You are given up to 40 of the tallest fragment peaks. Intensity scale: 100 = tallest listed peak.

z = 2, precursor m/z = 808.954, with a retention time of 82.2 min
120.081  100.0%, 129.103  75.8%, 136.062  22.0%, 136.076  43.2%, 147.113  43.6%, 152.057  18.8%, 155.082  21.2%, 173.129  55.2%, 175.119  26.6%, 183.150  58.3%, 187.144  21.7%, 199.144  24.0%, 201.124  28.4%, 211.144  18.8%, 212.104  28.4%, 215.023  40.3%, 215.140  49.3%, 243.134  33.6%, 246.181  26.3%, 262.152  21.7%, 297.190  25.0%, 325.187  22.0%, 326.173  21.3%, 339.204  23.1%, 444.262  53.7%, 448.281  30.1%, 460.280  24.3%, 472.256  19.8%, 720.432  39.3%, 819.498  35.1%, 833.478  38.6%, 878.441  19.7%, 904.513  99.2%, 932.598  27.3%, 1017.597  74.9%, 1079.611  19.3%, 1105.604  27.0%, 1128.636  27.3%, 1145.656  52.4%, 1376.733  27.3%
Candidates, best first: {"FGGPIQLASNALSTIK": 0.90}
Theoretical neutral mass: 1615.8934 Da
Intensity explained: 47%
Bond coverage: 6 of 15
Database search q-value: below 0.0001
Organism: Ectocarpus siliculosus
Observed mass: 1615.893 Da
Order not shown by the fragments: F1-I5, S9-L12, S13-I15
Matched peaks: 147.113 -> y1; 448.281 -> y4; 833.478 -> y8; 904.513 -> y9; 1017.597 -> y10; 1145.656 -> y11; 472.256 -> b5; 129.103 -> y1-H2O; 1128.636 -> y11-NH3; 444.262 -> a5; 212.104 -> internal GGP; 325.187 -> internal GGPI; 339.204 -> internal PIQ; 120.081 -> Imm-F

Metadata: The origin of the sample is Ectocarpus siliculosus. Enzyme: trypsin. MS2 spectra: HCD, acquired on Q Exactive HF-X.